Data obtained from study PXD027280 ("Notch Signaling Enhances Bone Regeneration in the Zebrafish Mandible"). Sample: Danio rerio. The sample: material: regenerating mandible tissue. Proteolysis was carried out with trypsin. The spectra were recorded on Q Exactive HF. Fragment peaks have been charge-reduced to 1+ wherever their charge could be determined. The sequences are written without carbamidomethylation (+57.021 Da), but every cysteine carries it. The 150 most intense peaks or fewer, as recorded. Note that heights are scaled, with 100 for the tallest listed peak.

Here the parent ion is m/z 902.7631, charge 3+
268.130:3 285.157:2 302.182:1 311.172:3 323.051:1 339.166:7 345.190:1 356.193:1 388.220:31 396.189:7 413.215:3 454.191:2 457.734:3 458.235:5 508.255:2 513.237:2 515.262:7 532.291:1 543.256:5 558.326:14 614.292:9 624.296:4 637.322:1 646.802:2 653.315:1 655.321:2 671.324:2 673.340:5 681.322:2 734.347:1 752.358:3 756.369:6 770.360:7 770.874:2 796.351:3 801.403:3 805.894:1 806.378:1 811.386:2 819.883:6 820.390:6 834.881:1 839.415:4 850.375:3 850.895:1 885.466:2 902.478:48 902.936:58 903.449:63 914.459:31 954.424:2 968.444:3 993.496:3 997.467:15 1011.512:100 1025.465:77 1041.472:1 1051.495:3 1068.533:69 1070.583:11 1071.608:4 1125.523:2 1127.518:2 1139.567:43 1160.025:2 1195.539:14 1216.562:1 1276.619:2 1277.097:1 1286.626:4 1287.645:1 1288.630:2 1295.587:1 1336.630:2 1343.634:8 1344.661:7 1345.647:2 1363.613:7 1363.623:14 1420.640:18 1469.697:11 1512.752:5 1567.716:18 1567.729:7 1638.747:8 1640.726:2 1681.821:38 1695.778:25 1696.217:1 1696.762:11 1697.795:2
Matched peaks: y(4) (388.22), y(6) (558.33), y(7) (673.34), y(9) (801.40), y(10) (914.46), y(10)(2+) (457.73), y(11) (1011.51), y(12) (1068.53), y(13) (1139.57), y(14) (1286.63), y(17)(2+) (756.37), y(19) (1681.82), y(28)(2+) (1276.62), b(3) (268.13), b(5) (454.19), b(8) (796.35), b(10) (954.42), b(11) (1025.47), b(11)(2+) (513.24), b(13) (1195.54), b(14)(2+) (646.80), b(15) (1363.62), b(16) (1420.64), b(17) (1567.72), b(18) (1638.75), b(18)(2+) (819.88), b(19) (1695.78), b(26)(2+) (1160.03), b(27)(2+) (1216.56), y(11)-H2O (993.50), y(12)-NH3 (1051.50), a(11) (997.47), internal AP[Oxidation]GP (339.17), internal P[Oxidation]GPAG (396.19), internal P[Oxidation]GPAGF (543.26), b(18)(2+) M+1 (820.39)
Candidate: GPP[Oxidation]GERGETGAP[Oxidation]GPAGFAGPP[Oxidation]GADGLP[Oxidation]GAK
P(correct): 0.70
Could also be: another sequence or form, 0.30
Measured neutral mass: 2705.267 Da